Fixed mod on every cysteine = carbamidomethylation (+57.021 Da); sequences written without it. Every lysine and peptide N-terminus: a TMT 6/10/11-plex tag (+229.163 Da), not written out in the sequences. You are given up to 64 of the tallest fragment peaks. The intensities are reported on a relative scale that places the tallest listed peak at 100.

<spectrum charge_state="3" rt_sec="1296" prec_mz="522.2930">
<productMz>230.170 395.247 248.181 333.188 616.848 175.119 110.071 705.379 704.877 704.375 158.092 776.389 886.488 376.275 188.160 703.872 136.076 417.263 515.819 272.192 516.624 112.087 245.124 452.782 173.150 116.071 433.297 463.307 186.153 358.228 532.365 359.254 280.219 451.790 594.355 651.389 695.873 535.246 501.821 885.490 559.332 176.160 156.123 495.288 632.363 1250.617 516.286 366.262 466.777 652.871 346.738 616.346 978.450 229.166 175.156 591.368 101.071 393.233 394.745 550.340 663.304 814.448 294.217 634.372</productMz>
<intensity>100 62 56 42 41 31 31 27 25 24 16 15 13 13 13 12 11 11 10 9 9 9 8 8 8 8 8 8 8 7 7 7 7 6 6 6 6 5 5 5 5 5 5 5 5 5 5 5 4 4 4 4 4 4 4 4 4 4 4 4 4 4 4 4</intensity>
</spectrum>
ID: KSDLQSDASR
Estimated confidence: 0.99
PTMs: only the fixed ones
Share of listed intensity explained: 47%
Bonds covered: 7 of 9
Protein: Nuclear GTPase SLIP-GC-like (LOC109200182, A0A669D6B8)
Residues: 112-121
Taxon: Oreochromis niloticus
Observed mass: 1563.857 Da
Interpreted peaks:
  101.071 imm. Q
  112.087 imm. R-NH3
  158.092 y1-NH3
  175.119 y1
  230.170 cleaved tag
  245.124 y2-NH3
  294.217 b1^2
  333.188 y3
  395.247 b3^2
  451.790 b4^2
  515.819 b5^2
  516.286 parent-H2O^3
  516.624 parent-NH3^3
  535.246 y5
  559.332 b6^2
  616.848 b7^2
  663.304 y6
  776.389 y7
  978.450 y9

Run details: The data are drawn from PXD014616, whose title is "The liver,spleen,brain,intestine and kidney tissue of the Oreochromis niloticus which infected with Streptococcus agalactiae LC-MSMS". The sample analysed here came from Oreochromis niloticus niloticus. Recorded for this sample: fraction: 10. Proteins were cut into peptides with trypsin. Data were collected with HCD fragmentation on Q Exactive.